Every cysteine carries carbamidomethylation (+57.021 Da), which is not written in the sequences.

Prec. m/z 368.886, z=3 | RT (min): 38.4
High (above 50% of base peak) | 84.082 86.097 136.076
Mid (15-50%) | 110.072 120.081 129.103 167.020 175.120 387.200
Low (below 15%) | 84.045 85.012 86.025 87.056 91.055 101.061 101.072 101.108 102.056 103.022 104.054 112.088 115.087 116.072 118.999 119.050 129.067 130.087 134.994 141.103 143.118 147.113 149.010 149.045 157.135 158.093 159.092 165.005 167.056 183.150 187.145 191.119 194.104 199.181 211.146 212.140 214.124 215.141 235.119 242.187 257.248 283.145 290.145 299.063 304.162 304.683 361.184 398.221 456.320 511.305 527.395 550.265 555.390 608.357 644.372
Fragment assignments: y1 = 175.120 | y2 = 290.145 | y3 = 387.200 | y3²⁺ = 194.104 | y4 = 550.265 | b2 = 242.187 | b4 = 456.320 | b5 = 555.390 | y1-NH3 = 158.093 | a1 = 101.108 | a5 = 527.395 | internal LT-CO = 187.145 | internal LT = 215.141 | imm(K-NH3) = 84.082 | imm(L/I) = 86.097 | imm(R-NH3) = 112.088 | imm(Y) = 136.076
Suggested sequence: KLTLVYPDR (99%)
Calculated mass: 1103.6339 Da | Bonds covered: 6 of 8 | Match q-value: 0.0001 | Measured neutral mass: 1103.636 Da

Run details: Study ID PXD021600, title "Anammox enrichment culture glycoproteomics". Organisms in this study: Candidatus Kuenenia stuttgartensis and Candidatus Brocadia sapporoensis. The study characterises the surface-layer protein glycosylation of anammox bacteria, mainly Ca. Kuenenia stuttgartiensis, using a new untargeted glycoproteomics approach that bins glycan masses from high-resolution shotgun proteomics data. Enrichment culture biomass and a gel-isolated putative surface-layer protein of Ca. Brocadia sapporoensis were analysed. The enzyme used for digestion was trypsin. The measurements used Q Exactive as the mass spectrometer and HCD for fragmentation.